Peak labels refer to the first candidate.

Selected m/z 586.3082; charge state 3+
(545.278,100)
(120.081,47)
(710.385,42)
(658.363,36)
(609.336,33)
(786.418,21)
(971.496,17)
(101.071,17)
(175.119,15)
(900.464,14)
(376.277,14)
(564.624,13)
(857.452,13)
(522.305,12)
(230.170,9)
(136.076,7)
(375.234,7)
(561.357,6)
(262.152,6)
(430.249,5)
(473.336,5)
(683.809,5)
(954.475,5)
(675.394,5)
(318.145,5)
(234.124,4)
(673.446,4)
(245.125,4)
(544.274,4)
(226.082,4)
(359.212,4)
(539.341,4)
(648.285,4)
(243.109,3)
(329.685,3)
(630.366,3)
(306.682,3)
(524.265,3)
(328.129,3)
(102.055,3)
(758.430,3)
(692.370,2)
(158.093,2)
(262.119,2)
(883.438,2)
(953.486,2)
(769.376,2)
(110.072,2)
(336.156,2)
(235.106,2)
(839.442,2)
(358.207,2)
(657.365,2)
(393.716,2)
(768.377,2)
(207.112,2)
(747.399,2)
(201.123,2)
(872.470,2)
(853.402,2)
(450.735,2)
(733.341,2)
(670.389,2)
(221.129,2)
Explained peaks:
* 101.071 = imm Q
* 102.055 = imm E
* 120.081 = imm F
* 158.093 = y1-NH3
* 175.119 = y1
* 201.123 = int IS
* 207.112 = int SF-CO
* 230.170 = tag ion
* 234.124 = int NF-CO
* 235.106 = int SF
* 243.109 = int QN
* 245.125 = y2-NH3
* 262.119 = int NF
* 262.152 = y2
* 318.145 = int FTS-H2O
* 336.156 = int FTS
* 358.207 = y3-NH3
* 359.212 = b1
* 375.234 = y3
* 430.249 = b2
* 522.305 = y4
* 545.278 = b3
* 609.336 = y5
* 630.366 = a4
* 658.363 = b4
* 692.370 = y6-H2O
* 710.385 = y6
* 758.430 = a5
* 786.418 = b5
* 839.442 = y7-H2O
* 857.452 = y7
* 872.470 = a6
* 883.438 = b6-NH3
* 900.464 = b6
* 953.486 = y8-H2O
* 954.475 = y8-NH3
* 971.496 = y8
Best candidate: (tmt)-EADIQNFTSFISR (near certain, 99%)
Mods: a TMT 6/10/11-plex tag on the N-terminus
Calculated mass: 1755.8995 Da
Precursor mass error: +1.9 ppm
Bonds covered: 12 of 12
Protein match: Enoyl-CoA delta isomerase 1, mitochondrial (Eci1, P23965)
Position in protein: 258-270
Organism: Rattus norvegicus
Order not shown by the fragments: none

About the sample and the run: The sample material stems from Rattus norvegicus. Conditions of this sample: material: adenohypophysis; multiplexed conditions: negative control and GnRH (gonadorelin) treated. The digest was prepared with trypsin. Precursors were fragmented using HCD; instrument: Q Exactive HF.